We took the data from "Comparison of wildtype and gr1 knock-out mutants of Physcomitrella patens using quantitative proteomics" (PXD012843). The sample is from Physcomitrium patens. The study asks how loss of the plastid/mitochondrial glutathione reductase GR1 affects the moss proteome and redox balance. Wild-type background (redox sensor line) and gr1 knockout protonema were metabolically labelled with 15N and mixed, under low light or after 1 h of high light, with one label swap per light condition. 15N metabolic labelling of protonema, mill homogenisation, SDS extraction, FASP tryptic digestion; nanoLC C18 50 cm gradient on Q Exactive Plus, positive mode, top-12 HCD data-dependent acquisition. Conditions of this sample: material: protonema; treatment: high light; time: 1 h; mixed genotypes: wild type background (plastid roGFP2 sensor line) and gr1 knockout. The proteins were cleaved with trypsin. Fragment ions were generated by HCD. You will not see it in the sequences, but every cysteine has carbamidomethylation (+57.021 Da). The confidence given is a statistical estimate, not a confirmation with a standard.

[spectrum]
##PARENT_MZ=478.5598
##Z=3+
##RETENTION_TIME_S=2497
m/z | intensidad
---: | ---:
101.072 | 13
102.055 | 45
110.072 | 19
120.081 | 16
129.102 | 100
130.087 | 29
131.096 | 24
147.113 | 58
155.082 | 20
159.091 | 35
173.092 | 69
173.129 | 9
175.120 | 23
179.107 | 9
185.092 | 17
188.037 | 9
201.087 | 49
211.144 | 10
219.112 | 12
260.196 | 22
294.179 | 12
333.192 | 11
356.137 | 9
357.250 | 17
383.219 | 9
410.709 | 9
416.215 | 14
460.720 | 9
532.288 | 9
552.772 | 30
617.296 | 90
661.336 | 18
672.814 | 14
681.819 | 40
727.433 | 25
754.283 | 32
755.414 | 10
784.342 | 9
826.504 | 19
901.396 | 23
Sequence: AEETRGEEAQWK
Match probability: 99%
Modified residues: none | Chemical formula: C60H92N18O23 | Error: -0.5 ppm | Bond coverage: 7 of 11 | Organism: Physcomitrium patens | Stretches of unproven order: T4-E7, A9-Q10
Fragment ions: 147.113 (y1), 333.192 (y2), 532.288 (y4), 661.336 (y5), 552.772 (y9(2+)), 617.296 (y10(2+)), 681.819 (y11(2+)), 201.087 (b2), 129.102 (y1-18), 130.087 (y1-17), 672.814 (y11-18(2+)), 173.092 (a2), 101.072 (Imm-Q), 102.055 (Imm-E), 159.091 (Imm-W)